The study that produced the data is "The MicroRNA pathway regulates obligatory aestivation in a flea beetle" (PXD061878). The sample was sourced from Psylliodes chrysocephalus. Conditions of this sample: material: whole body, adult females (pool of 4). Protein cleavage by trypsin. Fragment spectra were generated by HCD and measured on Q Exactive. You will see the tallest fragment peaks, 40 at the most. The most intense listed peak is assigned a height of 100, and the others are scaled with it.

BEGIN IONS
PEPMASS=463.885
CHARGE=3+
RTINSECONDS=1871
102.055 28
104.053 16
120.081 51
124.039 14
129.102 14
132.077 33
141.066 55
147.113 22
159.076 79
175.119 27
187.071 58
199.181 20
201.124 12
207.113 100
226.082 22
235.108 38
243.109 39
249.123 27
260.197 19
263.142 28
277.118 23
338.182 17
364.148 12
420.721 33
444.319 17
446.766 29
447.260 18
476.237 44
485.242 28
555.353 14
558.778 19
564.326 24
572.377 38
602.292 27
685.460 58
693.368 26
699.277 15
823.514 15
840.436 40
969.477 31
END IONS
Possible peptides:
* GESFEFENFKR (confidence 0.99)
PTMs: none
Molecular formula: C63H88N16O20
Calculated mass: 1388.6361 Da
Share of listed intensity explained: 60%
Bonds covered: 7 of 10
Observed mass: 1388.633 Da
Residues the ladder does not order: G1-E2, N8-K10
Assigned peaks: {"175.119": "y1", "564.326": "y4", "693.368": "y5", "840.436": "y6", "420.721": "y6^2+", "969.477": "y7", "485.242": "y7^2+", "558.778": "y8^2+", "602.292": "y9^2+", "187.071": "b2", "338.182": "y5-18^2+", "476.237": "y7-18^2+", "159.076": "a2", "207.113": "int. SF-28", "235.108": "int. SF", "249.123": "int. FE-28", "277.118": "int. FE", "364.148": "int. ESF", "102.055": "imm. E", "120.081": "imm. F"}